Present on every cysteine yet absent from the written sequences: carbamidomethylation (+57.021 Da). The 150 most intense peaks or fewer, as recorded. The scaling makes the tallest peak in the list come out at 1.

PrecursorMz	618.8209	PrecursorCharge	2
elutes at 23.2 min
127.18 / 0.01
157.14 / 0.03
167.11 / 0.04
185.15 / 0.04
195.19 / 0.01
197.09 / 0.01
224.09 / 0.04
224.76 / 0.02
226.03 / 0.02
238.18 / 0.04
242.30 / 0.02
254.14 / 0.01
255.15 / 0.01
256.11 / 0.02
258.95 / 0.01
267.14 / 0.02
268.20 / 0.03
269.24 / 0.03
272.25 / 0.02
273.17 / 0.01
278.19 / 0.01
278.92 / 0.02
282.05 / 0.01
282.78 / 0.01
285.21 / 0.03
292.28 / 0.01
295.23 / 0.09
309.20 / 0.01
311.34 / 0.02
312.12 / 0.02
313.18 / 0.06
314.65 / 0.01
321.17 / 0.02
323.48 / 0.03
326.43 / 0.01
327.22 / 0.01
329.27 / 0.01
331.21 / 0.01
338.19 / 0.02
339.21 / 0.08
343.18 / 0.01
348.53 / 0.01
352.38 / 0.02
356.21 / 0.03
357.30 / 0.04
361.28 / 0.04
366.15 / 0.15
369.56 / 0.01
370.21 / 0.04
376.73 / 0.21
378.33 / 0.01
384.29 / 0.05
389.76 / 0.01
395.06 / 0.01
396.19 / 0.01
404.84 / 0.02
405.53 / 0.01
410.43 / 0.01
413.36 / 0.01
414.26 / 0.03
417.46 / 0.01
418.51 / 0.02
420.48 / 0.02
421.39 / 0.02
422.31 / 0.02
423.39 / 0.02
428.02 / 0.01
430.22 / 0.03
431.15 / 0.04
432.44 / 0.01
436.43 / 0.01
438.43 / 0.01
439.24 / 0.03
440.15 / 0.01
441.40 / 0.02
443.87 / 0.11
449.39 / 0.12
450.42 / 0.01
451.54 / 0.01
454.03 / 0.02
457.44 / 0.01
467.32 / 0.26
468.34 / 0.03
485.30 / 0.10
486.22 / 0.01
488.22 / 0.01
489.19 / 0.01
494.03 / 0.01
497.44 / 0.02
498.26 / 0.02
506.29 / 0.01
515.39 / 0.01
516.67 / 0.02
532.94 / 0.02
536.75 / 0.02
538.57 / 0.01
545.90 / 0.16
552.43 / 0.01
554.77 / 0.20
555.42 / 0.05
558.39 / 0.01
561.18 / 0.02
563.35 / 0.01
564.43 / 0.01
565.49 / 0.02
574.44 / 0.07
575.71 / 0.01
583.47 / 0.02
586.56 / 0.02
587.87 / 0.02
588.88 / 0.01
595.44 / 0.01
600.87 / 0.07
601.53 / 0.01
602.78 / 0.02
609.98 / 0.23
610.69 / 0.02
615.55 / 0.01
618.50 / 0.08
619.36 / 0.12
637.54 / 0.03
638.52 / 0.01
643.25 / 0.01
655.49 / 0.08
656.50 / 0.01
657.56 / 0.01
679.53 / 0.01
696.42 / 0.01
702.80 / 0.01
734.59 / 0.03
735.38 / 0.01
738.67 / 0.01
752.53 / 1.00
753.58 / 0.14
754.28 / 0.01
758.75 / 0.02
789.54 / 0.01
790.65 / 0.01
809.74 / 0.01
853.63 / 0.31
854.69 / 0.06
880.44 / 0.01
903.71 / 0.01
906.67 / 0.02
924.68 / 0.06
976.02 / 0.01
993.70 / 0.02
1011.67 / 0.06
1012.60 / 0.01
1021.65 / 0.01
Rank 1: AGPSATPPQGTRP
Assignment confidence: 0.99
PTMs: none
Formula: C52H85N17O18
Error: +1.1 ppm
Intensity explained: 59%
Bonds covered: 8 of 12
Observed mass: 1235.627 Da
Peak identities: 285.21 a(4), 295.23 b(4)-H2O, 313.18 b(4), 366.15 b(5)-H2O, 376.73 y(7) 2+, 384.29 b(5), 430.22 y(4), 467.32 b(6)-H2O, 468.34 b(6)-H2O iso1, 485.30 b(6), 486.22 b(6) iso1, 545.90 y(11)-H2O 2+, 554.77 y(11) 2+, 583.47 y(12) 2+, 609.98 precursor-H2O 2+, 637.54 y(6)-H2O, 638.52 y(6)-H2O iso1, 655.49 y(6), 656.50 y(6) iso1, 734.59 y(7)-H2O, 752.53 y(7), 753.58 y(7) iso1, 853.63 y(8), 854.69 y(8) iso1, 906.67 y(9)-H2O, 924.68 y(9), 993.70 y(10)-H2O, 1011.67 y(10), 1012.60 y(10) iso1

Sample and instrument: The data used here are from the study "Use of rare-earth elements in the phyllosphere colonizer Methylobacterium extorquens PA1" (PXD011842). The specimen is from Methylorubrum extorquens PA1. Sample conditions: strain: PA1; material: bacterial cells. The proteins had been digested by trypsin. Run on Orbitrap Fusion, fragmented with HCD. Fragments were measured at unit resolution, so match them within 0.5 m/z.